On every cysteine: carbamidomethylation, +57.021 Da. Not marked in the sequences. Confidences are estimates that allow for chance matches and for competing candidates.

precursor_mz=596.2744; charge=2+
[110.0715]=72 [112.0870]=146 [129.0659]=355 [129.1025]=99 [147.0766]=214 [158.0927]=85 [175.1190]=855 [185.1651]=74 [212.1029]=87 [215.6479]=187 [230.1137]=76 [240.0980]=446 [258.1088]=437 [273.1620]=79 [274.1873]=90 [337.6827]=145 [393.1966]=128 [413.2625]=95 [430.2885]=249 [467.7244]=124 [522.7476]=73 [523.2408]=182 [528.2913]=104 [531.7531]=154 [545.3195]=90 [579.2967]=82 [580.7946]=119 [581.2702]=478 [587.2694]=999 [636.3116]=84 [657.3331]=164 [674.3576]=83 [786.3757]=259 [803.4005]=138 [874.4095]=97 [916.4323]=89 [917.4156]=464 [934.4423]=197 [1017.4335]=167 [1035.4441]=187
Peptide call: [Acetyl]-SQMEEDVRR, 85%
Modified residues: acetylation on the N-terminus | Calculated monoisotopic mass: 1190.5350 Da | Matched intensity: 73% | Backbone bonds with an ion: 7 of 8 | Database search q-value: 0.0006 | Organism: Homo sapiens | Residues the ladder does not order: V7-R8
What each peak is: Imm-R-NH3 at 112.09, y1-NH3 at 158.09, y1 at 175.12, a2 at 230.11, b2-H2O at 240.10, b2 at 258.11, y4(2+) at 273.16, y5(2+) at 337.68, y6-H2O(2+) at 393.20, y3-NH3 at 413.26, y3 at 430.29, y7(2+) at 467.72, y8-H2O(2+) at 522.75, y8-NH3(2+) at 523.24, y4-NH3 at 528.29, y8(2+) at 531.75, y4 at 545.32, precursor-H2O(2+) at 587.27, y5-NH3 at 657.33, y5 at 674.36, y6-NH3 at 786.38, y6 at 803.40, y7-H2O at 916.43, y7-NH3 at 917.42, y7 at 934.44, b8 at 1017.43

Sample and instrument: The sample material stems from Homo sapiens. The study asks how the expression level of the dominant keratin 14 R125P mutation, which causes epidermolysis bullosa simplex, reshapes the adhesome and matrisome. Integrin adhesion complexes were isolated from isogenic human keratinocyte lines expressing defined ratios of wild-type and mutant K14 and quantified by label-free spectral-count proteomics. The proteins had been digested by trypsin. MS instrument: Q Exactive HF.